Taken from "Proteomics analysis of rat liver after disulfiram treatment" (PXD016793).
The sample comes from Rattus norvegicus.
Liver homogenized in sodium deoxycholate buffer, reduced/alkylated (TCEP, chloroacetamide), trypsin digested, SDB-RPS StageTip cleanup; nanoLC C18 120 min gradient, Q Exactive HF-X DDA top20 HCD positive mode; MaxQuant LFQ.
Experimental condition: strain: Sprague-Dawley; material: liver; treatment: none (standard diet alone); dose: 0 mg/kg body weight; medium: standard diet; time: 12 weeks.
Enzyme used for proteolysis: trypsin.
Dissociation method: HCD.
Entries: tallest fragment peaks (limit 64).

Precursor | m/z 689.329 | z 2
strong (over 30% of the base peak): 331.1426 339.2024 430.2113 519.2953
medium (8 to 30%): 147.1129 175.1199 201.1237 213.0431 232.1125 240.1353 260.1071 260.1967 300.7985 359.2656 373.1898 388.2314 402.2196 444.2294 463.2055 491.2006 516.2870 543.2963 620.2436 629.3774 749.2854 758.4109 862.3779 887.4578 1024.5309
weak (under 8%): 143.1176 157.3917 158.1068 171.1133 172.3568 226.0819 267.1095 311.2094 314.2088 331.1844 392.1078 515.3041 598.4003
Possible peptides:
* [Gln->pyro-Glu]-QNQHEELQNVR: 99%
Modified residues: cyclisation to pyroglutamate on the N-terminus | Formula: C56H88N20O21 | Theoretical neutral mass: 1376.6433 Da | Explained intensity: 27% | Backbone bonds with an ion: 8 of 10 | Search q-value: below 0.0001 | Residues whose order the peaks leave open: Q1-N2, N9-V10
Fragment matches: y1 175.1199; y3 388.2314; y4 516.2870; y5 629.3774; y6 758.4109; y7 887.4578; y7++ 444.2294; y8 1024.5309; b2 226.0819; b4 491.2006; b5 620.2436; b6 749.2854; b7 862.3779; a4 463.2055